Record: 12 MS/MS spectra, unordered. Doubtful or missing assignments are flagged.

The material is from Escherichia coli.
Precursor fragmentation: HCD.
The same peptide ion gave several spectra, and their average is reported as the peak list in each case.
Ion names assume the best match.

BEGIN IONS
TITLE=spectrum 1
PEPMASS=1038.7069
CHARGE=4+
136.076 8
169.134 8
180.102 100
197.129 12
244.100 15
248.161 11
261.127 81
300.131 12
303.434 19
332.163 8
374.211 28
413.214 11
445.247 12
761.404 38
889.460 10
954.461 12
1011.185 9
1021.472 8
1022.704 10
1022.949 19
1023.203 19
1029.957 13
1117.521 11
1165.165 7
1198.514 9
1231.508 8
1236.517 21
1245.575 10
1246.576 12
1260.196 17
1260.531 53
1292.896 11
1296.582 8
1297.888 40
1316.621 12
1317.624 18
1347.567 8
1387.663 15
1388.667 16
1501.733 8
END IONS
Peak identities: 136.076 = imm Y, 197.129 = b2-CH4SO, 248.161 = y2, 261.127 = b2, 332.163 = int(M(+15.99)LA), 374.211 = b3, 445.247 = b4, 761.404 = y7, 889.460 = y8, 1022.704 = precursor-CH4SO^4, 1022.949 = precursor-CH4SO^4 13C, 1023.203 = precursor-CH4SO^4 13C2, 1198.514 = y31^3, 1236.517 = y32^3, 1260.196 = y33^3, 1260.531 = y33^3 13C, 1296.582 = y11, 1297.888 = y34^3
Leading candidate: IM(+15.99)LANTC(+57.02)TWTYRGDEC(+57.02)GYHGPAVADEYDQPTSDITK
Est. probability: 60%

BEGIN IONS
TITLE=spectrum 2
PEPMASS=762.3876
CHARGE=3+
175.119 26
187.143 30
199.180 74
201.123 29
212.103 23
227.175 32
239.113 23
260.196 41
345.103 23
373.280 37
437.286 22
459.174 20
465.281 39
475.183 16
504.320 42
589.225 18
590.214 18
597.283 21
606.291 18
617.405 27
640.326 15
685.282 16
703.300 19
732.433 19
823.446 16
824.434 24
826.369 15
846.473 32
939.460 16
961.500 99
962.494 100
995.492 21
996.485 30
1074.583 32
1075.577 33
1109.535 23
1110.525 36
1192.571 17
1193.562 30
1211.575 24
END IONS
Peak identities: 187.143 = y3^2, 199.180 = a2, 227.175 = b2, 239.113 = int(TH), 260.196 = y2, 345.103 = int(DND), 373.280 = y3, 437.286 = a4, 465.281 = b4, 475.183 = int(PN(+0.98)FN(+0.98)), 504.320 = y4, 597.283 = b11-H2O^2, 606.291 = b11^2, 617.405 = y5, 732.433 = y6, 824.434 = b7, 826.369 = b15-NH3^2, 846.473 = y7, 939.460 = b8, 961.500 = y8, 962.494 = y8 13C, 996.485 = b9, 1074.583 = y9, 1075.577 = y9 13C, 1110.525 = b10, 1193.562 = b11-H2O, 1211.575 = b11
Leading candidate: IITHPN(+0.98)FN(+0.98)GNTLDNDIMLIK
Est. probability: 80%
Also possible: IITHPNFN(+0.98)GN(+0.98)TLDNDIMLIK, probability 15%
The peaks do not settle the modification site.

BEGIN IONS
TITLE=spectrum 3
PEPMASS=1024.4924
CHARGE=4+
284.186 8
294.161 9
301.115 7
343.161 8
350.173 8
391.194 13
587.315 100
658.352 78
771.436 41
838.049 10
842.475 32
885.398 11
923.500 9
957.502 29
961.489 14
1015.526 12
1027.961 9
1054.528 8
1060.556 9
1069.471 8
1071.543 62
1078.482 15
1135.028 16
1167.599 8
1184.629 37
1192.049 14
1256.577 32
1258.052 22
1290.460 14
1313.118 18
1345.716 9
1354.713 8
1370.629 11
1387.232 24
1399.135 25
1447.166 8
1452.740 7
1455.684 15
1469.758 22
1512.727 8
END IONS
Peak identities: 294.161 = y5^2, 301.115 = int(NDA), 343.161 = int(LND), 391.194 = y3, 587.315 = y5, 658.352 = y6, 771.436 = y7, 842.475 = y8, 885.398 = b14^2, 957.502 = y9, 961.489 = y18-H2O^2, 1027.961 = b17^2, 1069.471 = b18-H2O^2, 1071.543 = y10, 1078.482 = b18^2, 1135.028 = b19^2, 1167.599 = y11-NH3, 1184.629 = y11, 1447.166 = b25-H2O^2, 1452.740 = y14-NH3, 1469.758 = y14
Leading candidate: IC(+57.02)AC(+57.02)C(+57.02)ELHMDIRPLPGMTLN(+0.98)ELN(+0.98)GLLNDALAPVSER
Est. probability: 85%
Molecular formula: C172H284N48O57S5 | Protein match: Acetylornithine deacetylase (argE, P23908) | Protein positions: 253-288

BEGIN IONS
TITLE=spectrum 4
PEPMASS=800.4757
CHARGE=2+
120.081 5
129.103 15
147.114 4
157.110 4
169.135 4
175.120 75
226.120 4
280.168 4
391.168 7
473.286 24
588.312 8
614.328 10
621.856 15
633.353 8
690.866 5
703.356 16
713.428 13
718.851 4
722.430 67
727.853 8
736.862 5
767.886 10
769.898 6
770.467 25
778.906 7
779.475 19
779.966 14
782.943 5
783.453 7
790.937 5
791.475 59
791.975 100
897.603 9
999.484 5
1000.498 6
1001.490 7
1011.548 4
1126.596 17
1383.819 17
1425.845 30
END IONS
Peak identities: 120.081 = imm F, 157.110 = y1-H2O, 175.120 = y1, 473.286 = y4, 703.356 = b6, 713.428 = b13^2, 791.475 = precursor-H2O^2, 791.975 = precursor-NH3^2, 897.603 = y8, 1011.548 = b9-NH3, 1425.845 = b13
Leading candidate: IGNRFDLVLVAARR
Est. probability: 90%
Molecular formula: C71H122N24O18 | Protein match: DNA-directed RNA polymerase subunit omega (rpoZ, P0A800) | Protein positions: 13-26

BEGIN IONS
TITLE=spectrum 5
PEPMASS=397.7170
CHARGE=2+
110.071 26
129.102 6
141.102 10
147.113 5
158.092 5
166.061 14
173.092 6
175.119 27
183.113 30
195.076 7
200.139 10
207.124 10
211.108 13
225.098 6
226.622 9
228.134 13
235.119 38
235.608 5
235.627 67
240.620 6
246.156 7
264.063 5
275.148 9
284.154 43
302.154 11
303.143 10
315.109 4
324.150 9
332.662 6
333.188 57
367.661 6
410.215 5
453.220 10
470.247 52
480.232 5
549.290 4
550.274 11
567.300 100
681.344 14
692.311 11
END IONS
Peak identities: 110.071 = imm H, 158.092 = y1-NH3, 175.119 = y1, 200.139 = a2, 207.124 = int(PH-CO), 211.108 = b2-NH3, 225.098 = int(HS), 226.622 = y4-H2O^2, 228.134 = b2, 235.119 = int(PH), 235.627 = y4^2, 246.156 = y2, 284.154 = y5^2, 332.662 = y6-NH3^2, 333.188 = y3, 453.220 = y4-NH3, 470.247 = y4, 550.274 = y5-NH3, 567.300 = y5, 681.344 = y6
Leading candidate: INPHSAR
Est. probability: 99%
Molecular formula: C33H55N13O10 | Protein match: Bifunctional chorismate mutase/prephenate dehydratase (pheA, P0A9J8) | Protein positions: 99-105

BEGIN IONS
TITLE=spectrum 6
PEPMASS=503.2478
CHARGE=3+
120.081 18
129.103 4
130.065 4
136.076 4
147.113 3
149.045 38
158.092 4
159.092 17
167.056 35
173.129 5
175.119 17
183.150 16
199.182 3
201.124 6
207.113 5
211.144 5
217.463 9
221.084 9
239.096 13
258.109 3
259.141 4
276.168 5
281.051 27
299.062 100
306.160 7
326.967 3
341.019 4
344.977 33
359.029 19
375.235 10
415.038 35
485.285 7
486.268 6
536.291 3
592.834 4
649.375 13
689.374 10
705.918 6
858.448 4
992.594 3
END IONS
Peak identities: 120.081 = imm F, 158.092 = y1-NH3, 159.092 = imm W, 173.129 = a2, 175.119 = y1, 201.124 = b2, 259.141 = y2-NH3, 276.168 = y2, 375.235 = y3, 485.285 = y4-H2O, 486.268 = y4-NH3, 689.374 = y5
Leading candidate: ISFDNNQWQVTR
Est. probability: 90%
Molecular formula: C66H98N20O21 | Protein match: Flagellar hook-associated protein 1 (flgK, P33235) | Protein positions: 364-375

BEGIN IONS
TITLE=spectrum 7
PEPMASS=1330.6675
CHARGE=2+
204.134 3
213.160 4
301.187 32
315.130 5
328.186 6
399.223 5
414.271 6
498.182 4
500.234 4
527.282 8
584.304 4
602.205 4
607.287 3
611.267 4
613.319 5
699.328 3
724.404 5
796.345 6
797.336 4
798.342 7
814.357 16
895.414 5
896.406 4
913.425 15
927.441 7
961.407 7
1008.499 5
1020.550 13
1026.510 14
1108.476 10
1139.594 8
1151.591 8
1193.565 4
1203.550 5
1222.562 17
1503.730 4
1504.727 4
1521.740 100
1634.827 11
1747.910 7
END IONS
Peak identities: 204.134 = y2, 213.160 = b2, 301.187 = y3, 315.130 = int(DAQ), 328.186 = b3, 399.223 = b4, 414.271 = y4, 527.282 = b5, 584.304 = b6, 607.287 = int(PAQYF), 699.328 = b7, 724.404 = y6, 796.345 = b8-H2O, 797.336 = b8-NH3, 814.357 = b8, 895.414 = b9-H2O, 896.406 = b9-NH3, 913.425 = b9, 1008.499 = b10-H2O, 1020.550 = y9, 1026.510 = b10, 1139.594 = b11, 1151.591 = y10, 1503.730 = y14-H2O, 1504.727 = y14-H2O 13C, 1521.740 = y14, 1634.827 = y15, 1747.910 = y16
Leading candidate: IVDAQGN(+0.98)DVLIPGTDMPAQYFLPGK
Est. probability: 99%
Molecular formula: C120H186N28O38S | Protein match: DNA-directed RNA polymerase subunit beta' (rpoC, P0A8T7) | Protein positions: 1080-1104

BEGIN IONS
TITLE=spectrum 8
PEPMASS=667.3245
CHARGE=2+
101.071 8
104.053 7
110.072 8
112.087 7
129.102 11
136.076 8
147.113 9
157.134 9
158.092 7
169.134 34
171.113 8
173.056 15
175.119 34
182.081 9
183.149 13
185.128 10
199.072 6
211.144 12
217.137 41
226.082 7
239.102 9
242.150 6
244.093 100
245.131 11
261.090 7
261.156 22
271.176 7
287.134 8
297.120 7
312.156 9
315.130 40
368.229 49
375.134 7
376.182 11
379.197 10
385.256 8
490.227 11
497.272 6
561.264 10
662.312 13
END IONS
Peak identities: 104.053 = imm M, 129.102 = y1-H2O, 147.113 = y1, 217.137 = a2, 245.131 = b2, 261.156 = y2, 287.134 = int(TAN), 297.120 = int(ENA-H2O), 315.130 = int(ENA), 375.134 = int(MEN), 376.182 = y3, 379.197 = y7-H2O^2, 490.227 = y4, 561.264 = y5, 662.312 = y6
Leading candidate: IMENALTANN(+0.98)NK
Est. probability: 90%
Also possible: IMENALTAN(+0.98)NNK, probability 5%
The peaks do not settle the modification site.
Molecular formula: C54H92N16O21S | Protein match: D-xylose-binding periplasmic protein (xylF, P37387) | Protein positions: 200-211

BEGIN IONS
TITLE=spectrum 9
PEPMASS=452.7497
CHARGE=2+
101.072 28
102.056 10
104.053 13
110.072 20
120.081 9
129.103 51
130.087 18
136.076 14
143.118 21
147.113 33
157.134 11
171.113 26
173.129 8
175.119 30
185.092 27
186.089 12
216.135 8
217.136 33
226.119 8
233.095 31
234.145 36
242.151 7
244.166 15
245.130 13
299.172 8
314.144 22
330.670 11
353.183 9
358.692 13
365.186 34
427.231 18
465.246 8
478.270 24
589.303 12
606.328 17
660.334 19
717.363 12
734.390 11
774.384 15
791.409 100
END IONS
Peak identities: 101.072 = imm Q, 104.053 = imm M, 129.103 = y1-H2O, 130.087 = y1-NH3, 143.118 = a2, 147.113 = y1, 171.113 = b2, 186.089 = int(GQ), 216.135 = y2-H2O, 217.136 = int(LM-CO), 234.145 = y2, 242.151 = int(QL), 245.130 = int(LM), 299.172 = b3, 314.144 = int(GQQ), 358.692 = y6-H2O^2, 365.186 = y3, 427.231 = b4, 478.270 = y4, 589.303 = y5-NH3, 606.328 = y5, 717.363 = y6-NH3, 734.390 = y6, 774.384 = y7-NH3, 791.409 = y7
Leading candidate: IGQQLMSK
Est. probability: 99%
Molecular formula: C38H69N11O12S

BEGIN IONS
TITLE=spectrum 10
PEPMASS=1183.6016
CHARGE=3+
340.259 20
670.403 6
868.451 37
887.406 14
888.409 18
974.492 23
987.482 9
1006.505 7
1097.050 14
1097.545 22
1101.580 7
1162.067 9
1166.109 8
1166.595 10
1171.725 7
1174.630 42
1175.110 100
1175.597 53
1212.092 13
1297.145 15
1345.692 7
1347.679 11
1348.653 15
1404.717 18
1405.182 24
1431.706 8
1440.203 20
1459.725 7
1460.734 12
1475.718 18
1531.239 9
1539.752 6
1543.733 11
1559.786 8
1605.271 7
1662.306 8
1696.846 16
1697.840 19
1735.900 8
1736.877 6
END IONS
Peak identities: 340.259 = b3, 670.403 = b6, 868.451 = y15^2, 974.492 = y17^2, 1097.050 = y20^2, 1097.545 = y20^2 13C, 1171.725 = y10, 1212.092 = y22^2, 1297.145 = y24^2, 1347.679 = y25^2, 1431.706 = y27-NH3^2, 1440.203 = y27^2, 1475.718 = y28^2, 1531.239 = y29-NH3^2, 1539.752 = y29^2, 1605.271 = y30^2, 1735.900 = y15, 1736.877 = y15 13C
Leading candidate: IILMQAANTGLTEGSTPN(+0.98)GNDYDRDVVIISTLR
Est. probability: 90%
Molecular formula: C151H250N42O54S | Protein match: Quinone-dependent D-lactate dehydrogenase (dld, P06149) | Protein positions: 71-103

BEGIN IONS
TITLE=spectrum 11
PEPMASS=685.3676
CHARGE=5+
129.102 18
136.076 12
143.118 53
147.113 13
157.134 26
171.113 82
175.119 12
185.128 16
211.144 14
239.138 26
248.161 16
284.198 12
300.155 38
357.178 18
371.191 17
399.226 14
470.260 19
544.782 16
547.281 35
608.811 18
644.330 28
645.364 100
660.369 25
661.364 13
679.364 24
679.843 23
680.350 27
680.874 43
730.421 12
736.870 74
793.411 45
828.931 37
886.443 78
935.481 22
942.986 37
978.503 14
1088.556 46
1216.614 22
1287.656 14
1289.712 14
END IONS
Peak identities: 175.119 = y1, 547.281 = y5, 660.369 = y6, 661.364 = y6 13C, 978.503 = b27^3
Leading candidate: KAKPVLLEPIM(+15.99)KVEVETPEENTGDVIGDLSR
Est. probability: 60%

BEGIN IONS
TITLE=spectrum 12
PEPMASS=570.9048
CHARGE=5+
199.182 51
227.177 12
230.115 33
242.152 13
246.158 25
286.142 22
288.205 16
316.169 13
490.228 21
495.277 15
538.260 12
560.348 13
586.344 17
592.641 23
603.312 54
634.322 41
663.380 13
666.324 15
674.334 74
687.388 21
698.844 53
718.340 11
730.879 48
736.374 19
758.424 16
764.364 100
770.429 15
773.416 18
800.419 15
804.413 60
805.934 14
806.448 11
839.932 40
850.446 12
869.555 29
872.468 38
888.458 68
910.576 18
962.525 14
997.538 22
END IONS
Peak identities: 199.182 = a2, 227.177 = b2, 242.152 = int(IGA), 316.169 = int(PAF), 592.641 = y15^3, 666.324 = y5, 674.334 = y11^2, 730.879 = y12^2, 804.413 = y13^2, 839.932 = y14^2, 888.458 = y15^2, 962.525 = b8
Leading candidate: IINIHHSFLPAFIGARPYHQAYER
Est. probability: 90%
Molecular formula: C134H196N38O32 | Protein match: Formyltetrahydrofolate deformylase (purU, P37051) | Protein positions: 185-208